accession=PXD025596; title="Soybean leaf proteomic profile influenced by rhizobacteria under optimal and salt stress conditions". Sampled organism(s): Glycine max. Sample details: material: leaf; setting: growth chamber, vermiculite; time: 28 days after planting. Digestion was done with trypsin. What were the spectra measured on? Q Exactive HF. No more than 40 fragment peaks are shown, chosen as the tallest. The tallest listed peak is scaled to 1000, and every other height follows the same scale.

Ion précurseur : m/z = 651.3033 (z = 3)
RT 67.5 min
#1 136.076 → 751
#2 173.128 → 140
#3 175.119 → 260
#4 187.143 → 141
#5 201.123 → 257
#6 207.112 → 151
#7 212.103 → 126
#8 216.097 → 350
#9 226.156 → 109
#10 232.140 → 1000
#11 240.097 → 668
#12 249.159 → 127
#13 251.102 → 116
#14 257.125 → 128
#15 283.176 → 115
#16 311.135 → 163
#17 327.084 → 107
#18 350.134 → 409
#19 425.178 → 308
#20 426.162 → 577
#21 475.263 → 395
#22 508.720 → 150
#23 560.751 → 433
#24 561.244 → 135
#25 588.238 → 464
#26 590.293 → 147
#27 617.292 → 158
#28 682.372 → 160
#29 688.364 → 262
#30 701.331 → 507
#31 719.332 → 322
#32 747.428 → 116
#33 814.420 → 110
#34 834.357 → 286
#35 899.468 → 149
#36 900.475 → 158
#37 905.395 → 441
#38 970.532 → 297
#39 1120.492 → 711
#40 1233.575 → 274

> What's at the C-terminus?
Residue: arginine (R).

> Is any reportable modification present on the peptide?
No modifications to list.

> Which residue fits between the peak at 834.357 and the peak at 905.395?
That is a gap of 71.038, so it matches alanine (A) (residue mass 71.037).

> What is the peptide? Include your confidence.
QQADYIISQADEDKDGR [almost certain]

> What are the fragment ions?
y2 (232.140), imm Y (136.076), y10 (1120.492), b2-NH3 (240.097), b4-NH3 (426.162), b6-H2O (701.331), b5-H2O (588.238), y8 (905.395), y10(2+) (560.751), int ADY (350.134), y4 (475.263), int SQ (216.097), b6 (719.332), b4-H2O (425.178), y7 (834.357), b11 (1233.575), y1 (175.119), int IS (201.123), b3-NH3 (311.135), y11(2+) (617.292), y9-NH3(2+) (508.720), y5 (590.293), int IS-CO (173.128), b2 (257.125), b7-H2O (814.420)